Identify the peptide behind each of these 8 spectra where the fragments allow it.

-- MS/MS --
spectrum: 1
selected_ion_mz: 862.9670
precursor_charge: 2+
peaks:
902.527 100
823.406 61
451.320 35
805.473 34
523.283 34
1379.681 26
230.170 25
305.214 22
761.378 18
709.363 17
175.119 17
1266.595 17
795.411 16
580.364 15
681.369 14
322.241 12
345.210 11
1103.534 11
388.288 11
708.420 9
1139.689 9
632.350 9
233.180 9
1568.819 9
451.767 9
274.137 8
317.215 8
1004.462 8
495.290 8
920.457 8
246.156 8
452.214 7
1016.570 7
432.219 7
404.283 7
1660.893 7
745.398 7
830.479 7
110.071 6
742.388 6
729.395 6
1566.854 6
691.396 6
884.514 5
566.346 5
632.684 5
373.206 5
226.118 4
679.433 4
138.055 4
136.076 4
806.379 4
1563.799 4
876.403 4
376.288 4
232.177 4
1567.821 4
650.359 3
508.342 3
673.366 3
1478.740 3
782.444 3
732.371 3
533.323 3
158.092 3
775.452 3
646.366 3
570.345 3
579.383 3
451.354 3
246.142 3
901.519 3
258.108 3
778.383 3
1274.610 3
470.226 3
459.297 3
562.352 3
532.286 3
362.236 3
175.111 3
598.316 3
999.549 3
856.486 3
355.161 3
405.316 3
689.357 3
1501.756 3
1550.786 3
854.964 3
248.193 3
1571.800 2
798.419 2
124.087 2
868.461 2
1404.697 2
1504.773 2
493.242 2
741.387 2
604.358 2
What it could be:
  [+304.2071]-W[+31.9898]WNPPQEK[+304.2071], strong
Elemental formula: C68[13C]14H119N15[15N]4O21
Monoisotopic mass: 1723.9179 Da
Error: +0.9 ppm
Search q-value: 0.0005
Organism: Mus musculus
Neutral mass: 1723.919 Da
Residues the ladder does not order: none
Ion assignments:
* 226.12 = internal PQ
* 258.11 = internal QE
* 305.21 = cleaved tag
* 355.16 = internal PQE
* 451.32 = y(1)
* 451.77 = y(5)++
* 452.21 = internal PPQE
* 495.29 = a(1)
* 523.28 = b(1)
* 562.35 = y(2)-H2O
* 580.36 = y(2)
* 681.37 = a(2)
* 691.40 = y(3)-NH3
* 708.42 = y(3)
* 709.36 = b(2)
* 795.41 = a(3)
* 805.47 = y(4)
* 806.38 = b(3)-NH3
* 823.41 = b(3)
* 884.51 = y(5)-H2O
* 902.53 = y(5)
* 920.46 = b(4)
* 999.55 = y(6)-NH3
* 1016.57 = y(6)
* 1274.61 = b(7)

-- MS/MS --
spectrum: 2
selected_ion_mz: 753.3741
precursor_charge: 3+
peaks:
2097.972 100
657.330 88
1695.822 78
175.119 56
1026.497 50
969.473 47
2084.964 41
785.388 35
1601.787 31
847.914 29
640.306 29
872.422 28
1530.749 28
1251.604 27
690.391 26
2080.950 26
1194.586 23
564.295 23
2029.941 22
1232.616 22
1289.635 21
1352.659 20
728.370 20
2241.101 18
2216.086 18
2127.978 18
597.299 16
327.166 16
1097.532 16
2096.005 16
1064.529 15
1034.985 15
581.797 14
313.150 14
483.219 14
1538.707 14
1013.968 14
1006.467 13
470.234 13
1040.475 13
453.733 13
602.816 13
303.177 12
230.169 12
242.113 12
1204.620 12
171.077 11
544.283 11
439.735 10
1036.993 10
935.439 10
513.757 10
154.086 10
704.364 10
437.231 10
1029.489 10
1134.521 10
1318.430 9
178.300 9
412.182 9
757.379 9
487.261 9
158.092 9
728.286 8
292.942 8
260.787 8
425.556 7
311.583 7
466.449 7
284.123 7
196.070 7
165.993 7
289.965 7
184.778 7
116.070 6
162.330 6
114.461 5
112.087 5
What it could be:
  [+304.2071]-SGDRGETGPAGPSGAP[+15.9949]GP[+15.9949]AGAR, moderate
Neutral mass: 2257.100 Da
Ion assignments:
* 112.09 = imm. R-NH3
* 158.09 = y(1)-NH3
* 171.08 = internal P[+15.9949]G
* 175.12 = y(1)
* 242.11 = internal GPS
* 284.12 = internal P[+15.9949]GP[+15.9949]
* 303.18 = y(3)
* 313.15 = internal AGPS
* 327.17 = internal TGPA
* 412.18 = internal P[+15.9949]GP[+15.9949]AG
* 453.73 = b(6)++
* 470.23 = y(5)-NH3
* 483.22 = internal PSGAP[+15.9949]G
* 487.26 = y(5)
* 513.76 = y(12)++
* 544.28 = y(6)
* 564.30 = b(3)
* 640.31 = y(7)-NH3
* 657.33 = y(7)
* 728.37 = y(8)
* 785.39 = y(9)
* 847.91 = y(19)++
* 872.42 = y(10)
* 969.47 = y(11)
* 1026.50 = y(12)
* 1064.53 = b(8)
* 1097.53 = y(13)
* 1194.59 = y(14)
* 1204.62 = a(10)
* 1232.62 = b(10)
* 1251.60 = y(15)
* 1289.64 = b(11)
* 1352.66 = y(16)
* 1530.75 = b(14)
* 1538.71 = y(18)
* 1601.79 = b(15)

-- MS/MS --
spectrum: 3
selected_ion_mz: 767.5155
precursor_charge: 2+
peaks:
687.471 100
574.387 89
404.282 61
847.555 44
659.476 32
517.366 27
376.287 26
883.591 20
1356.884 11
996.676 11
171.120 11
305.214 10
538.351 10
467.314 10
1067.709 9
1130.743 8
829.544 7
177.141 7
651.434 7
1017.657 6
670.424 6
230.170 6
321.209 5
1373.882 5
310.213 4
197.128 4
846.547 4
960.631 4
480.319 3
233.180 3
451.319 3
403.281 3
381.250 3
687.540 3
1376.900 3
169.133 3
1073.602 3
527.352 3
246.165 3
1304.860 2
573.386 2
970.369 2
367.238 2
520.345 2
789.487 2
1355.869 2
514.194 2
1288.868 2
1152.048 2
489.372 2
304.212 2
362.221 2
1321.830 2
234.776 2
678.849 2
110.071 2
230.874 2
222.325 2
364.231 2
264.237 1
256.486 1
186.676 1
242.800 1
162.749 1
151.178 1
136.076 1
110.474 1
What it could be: no confident match
Neutral mass: 1533.016 Da

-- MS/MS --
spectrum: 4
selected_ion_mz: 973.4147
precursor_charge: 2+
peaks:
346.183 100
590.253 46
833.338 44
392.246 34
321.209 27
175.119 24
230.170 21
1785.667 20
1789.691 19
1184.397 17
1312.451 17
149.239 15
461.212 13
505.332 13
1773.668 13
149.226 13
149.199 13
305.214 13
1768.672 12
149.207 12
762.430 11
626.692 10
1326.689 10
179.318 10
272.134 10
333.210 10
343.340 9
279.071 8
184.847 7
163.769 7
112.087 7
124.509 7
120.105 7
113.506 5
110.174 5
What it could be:
  [+304.2071]-SIEQSC[+45.9877]DQDEN[+0.9840]GNR, strong
Organism: Mus musculus
Neutral mass: 1944.815 Da
Ion assignments:
* 112.09 = imm. R-NH3
* 175.12 = y(1)
* 272.13 = y(2)-NH3
* 305.21 = cleaved tag
* 346.18 = y(3)
* 392.25 = b(1)
* 461.21 = y(4)
* 505.33 = b(2)
* 590.25 = y(5)
* 762.43 = b(4)
* 833.34 = y(7)
* 1184.40 = y(10)
* 1312.45 = y(11)

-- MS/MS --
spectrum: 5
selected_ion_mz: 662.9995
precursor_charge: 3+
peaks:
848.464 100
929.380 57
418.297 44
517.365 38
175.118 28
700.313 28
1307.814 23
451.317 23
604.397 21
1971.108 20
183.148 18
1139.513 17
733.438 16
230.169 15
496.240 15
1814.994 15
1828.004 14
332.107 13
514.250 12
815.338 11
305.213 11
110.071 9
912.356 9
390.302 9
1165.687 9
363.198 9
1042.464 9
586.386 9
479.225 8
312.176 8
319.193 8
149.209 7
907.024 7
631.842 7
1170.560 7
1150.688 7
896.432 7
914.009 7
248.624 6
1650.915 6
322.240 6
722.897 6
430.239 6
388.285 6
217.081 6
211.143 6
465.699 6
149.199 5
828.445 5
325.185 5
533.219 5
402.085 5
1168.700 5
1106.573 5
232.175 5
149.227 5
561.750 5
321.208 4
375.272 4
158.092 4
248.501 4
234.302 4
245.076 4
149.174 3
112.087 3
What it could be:
  [+304.2071]-LVSEDPINDGEW[+15.9949]HR, moderate
Neutral mass: 1985.977 Da
Ion assignments:
* 110.07 = imm. H
* 112.09 = imm. R-NH3
* 158.09 = y(1)-NH3
* 175.12 = y(1)
* 183.15 = internal PI-CO
* 211.14 = internal PI
* 217.08 = internal SE
* 245.08 = internal ED
* 305.21 = cleaved tag
* 312.18 = y(2)
* 325.19 = internal PIN
* 332.11 = internal SED
* 390.30 = a(1)
* 418.30 = b(1)
* 496.24 = y(3)-H2O
* 514.25 = y(3)
* 517.37 = b(2)
* 561.75 = y(9)-NH3++
* 586.39 = b(3)-H2O
* 604.40 = b(3)
* 700.31 = y(5)
* 733.44 = b(4)
* 815.34 = y(6)
* 848.46 = b(5)
* 912.36 = y(7)-NH3
* 929.38 = y(7)
* 1042.46 = y(8)
* 1139.51 = y(9)

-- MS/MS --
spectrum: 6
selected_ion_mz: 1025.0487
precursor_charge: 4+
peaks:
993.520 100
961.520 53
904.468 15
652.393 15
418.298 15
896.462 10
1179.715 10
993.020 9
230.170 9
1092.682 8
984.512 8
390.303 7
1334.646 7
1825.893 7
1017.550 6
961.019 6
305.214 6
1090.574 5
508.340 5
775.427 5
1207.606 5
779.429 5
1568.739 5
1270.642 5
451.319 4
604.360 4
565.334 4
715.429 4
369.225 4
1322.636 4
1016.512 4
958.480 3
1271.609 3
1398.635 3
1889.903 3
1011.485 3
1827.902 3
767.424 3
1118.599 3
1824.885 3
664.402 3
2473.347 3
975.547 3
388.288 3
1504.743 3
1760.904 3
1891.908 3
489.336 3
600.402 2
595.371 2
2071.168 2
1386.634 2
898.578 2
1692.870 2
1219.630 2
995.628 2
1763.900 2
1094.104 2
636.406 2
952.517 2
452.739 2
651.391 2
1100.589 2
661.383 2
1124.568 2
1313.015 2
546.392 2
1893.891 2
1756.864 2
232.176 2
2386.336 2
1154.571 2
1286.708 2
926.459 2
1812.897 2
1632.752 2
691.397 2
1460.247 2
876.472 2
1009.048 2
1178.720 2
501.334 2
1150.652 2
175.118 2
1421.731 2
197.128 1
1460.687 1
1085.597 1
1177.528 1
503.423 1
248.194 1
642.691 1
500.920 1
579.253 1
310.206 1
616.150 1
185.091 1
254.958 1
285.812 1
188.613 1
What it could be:
  [+304.2071]-IADGNEITTGTM[+15.9949]VSSIDSEK[+304.2071]QDSPPPK[+304.2071]PPR selected as M+1, very strong
Elemental formula: C157[13C]21H294N40[15N]6O60S
Monoisotopic mass: 4095.1616 Da
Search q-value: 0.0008
Organism: Mus musculus
Neutral mass: 4096.166 Da (M+1 peak)
Residues the ladder does not order: T9-M12, S15-D17, S18-D22, P26-K27
Ion assignments:
* 175.12 = y(1)
* 185.09 = internal SP
* 305.21 = cleaved tag
* 369.23 = y(3)
* 390.30 = a(1)
* 418.30 = b(1)
* 489.34 = b(2)
* 604.36 = b(3)
* 661.38 = b(4)
* 775.43 = b(5)
* 876.47 = a(6)
* 898.58 = y(5)
* 904.47 = b(6)
* 993.52 = y(22)+++
* 995.63 = y(6)
* 1017.55 = b(7)
* 1092.68 = y(7)
* 1100.59 = b(8)-H2O
* 1118.60 = b(8)
* 1179.72 = y(8)
* 1286.71 = y(18)++
* 2071.17 = y(13)
* 2386.34 = y(16)
* 2473.35 = y(17)

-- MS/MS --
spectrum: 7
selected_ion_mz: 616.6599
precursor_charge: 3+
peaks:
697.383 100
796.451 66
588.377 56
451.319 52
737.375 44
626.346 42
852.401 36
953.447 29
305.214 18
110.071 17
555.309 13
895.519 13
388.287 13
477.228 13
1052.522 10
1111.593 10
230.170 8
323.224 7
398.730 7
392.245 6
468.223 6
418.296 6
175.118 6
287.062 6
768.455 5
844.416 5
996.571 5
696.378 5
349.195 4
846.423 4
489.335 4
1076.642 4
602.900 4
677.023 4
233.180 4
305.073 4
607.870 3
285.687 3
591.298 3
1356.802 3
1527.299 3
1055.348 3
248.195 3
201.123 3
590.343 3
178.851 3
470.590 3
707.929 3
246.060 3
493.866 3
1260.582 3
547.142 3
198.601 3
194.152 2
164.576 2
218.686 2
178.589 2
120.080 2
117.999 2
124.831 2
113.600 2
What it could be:
  [+304.2071]-SYAAVVTN[+0.9840]C[+45.9877]HK[+304.2071], strong
Neutral mass: 1846.958 Da
Ion assignments:
* 110.07 = imm. H
* 201.12 = internal VT
* 287.06 = internal C[+45.9877]H
* 305.21 = cleaved tag
* 392.25 = b(1)
* 451.32 = y(1)
* 468.22 = y(5)-H2O++
* 477.23 = y(5)++
* 555.31 = b(2)
* 588.38 = y(2)
* 626.35 = b(3)
* 697.38 = b(4)
* 737.38 = y(3)
* 768.46 = a(5)
* 796.45 = b(5)
* 852.40 = y(4)
* 895.52 = b(6)
* 953.45 = y(5)
* 996.57 = b(7)
* 1052.52 = y(6)
* 1111.59 = b(8)
* 1260.58 = b(9)

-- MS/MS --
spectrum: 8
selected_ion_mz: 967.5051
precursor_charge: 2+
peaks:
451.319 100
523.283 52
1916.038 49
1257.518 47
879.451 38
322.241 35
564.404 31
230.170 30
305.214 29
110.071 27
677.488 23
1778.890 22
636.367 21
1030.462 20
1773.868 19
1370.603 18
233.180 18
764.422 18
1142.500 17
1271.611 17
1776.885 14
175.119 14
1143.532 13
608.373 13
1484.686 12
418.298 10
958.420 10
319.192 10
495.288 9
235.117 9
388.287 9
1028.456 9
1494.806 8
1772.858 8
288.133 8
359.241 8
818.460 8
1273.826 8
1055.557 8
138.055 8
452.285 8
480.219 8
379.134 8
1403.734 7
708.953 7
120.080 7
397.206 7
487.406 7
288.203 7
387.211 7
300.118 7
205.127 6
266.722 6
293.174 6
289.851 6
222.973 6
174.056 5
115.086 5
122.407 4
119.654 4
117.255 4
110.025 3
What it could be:
  [+304.2071]-W[+31.9898]IQDC[+45.9877]NDLLK[+304.2071], weak
Neutral mass: 1932.996 Da
Ion assignments:
* 305.21 = cleaved tag
* 451.32 = y(1)
* 495.29 = a(1)
* 523.28 = b(1)
* 564.40 = y(2)
* 608.37 = a(2)
* 636.37 = b(2)
* 677.49 = y(3)
* 764.42 = b(3)
* 879.45 = b(4)
* 1028.46 = b(5)
* 1055.56 = y(6)
* 1142.50 = b(6)
* 1257.52 = b(7)
* 1370.60 = b(8)

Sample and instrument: Sample: Mus musculus. The protease here was trypsin. Recorded on Orbitrap Fusion Lumos.